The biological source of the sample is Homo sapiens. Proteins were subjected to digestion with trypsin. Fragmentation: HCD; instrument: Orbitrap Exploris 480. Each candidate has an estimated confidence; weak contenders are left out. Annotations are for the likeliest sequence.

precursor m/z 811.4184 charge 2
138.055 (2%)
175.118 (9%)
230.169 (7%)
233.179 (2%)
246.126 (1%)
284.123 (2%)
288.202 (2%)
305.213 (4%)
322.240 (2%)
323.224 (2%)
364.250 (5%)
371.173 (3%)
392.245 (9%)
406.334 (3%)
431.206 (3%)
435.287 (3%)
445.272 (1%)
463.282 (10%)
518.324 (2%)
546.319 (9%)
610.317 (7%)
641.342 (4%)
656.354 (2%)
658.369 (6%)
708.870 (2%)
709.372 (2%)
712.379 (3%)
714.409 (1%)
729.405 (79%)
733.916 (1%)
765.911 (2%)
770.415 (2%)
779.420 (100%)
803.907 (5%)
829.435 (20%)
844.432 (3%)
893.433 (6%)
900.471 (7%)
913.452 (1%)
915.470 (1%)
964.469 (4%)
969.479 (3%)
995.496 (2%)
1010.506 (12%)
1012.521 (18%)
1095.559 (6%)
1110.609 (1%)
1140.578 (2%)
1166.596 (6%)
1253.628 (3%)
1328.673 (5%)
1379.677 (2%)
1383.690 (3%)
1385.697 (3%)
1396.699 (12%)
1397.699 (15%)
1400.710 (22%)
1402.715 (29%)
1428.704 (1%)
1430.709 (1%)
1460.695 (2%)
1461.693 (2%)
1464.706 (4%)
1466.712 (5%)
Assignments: 175.12 y1+; 288.20 y2+; 658.37 y5+; 729.41 y6+; 844.43 y7+; 915.47 y8+; 1012.52 y9+; 392.25 b1+; 463.28 b2+; 610.32 b3+; 893.43 b6+; 964.47 b7+; 431.21 y3-NH3+; 641.34 y5-NH3+; 712.38 y6-NH3+; 995.50 y9-NH3+; 1095.56 y10-CH4SO+; 1166.60 y11-CH4SO+; 445.27 b2-H2O+; 546.32 b3-CH4SO+; 714.41 b5-CH4SO+; 829.44 b6-CH4SO+; 900.47 b7-CH4SO+; 1110.61 b9-CH4SO+; 364.25 a1+; 435.29 a2+; 779.42 prec-CH4SO++; 284.12 PAD internal; 371.17 PLC[Carbamidomethyl] internal; 305.21 intact tag
Proposed sequence: [TMTpro]-SAM[Oxidation]PADAPLC[Carbamidomethyl]LR - 0.99
Monoisotopic mass: 1620.8288 Da
Precursor mass error: -4.1 ppm
Cleavages seen: 9 of 11
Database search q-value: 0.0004
Taxon: Homo sapiens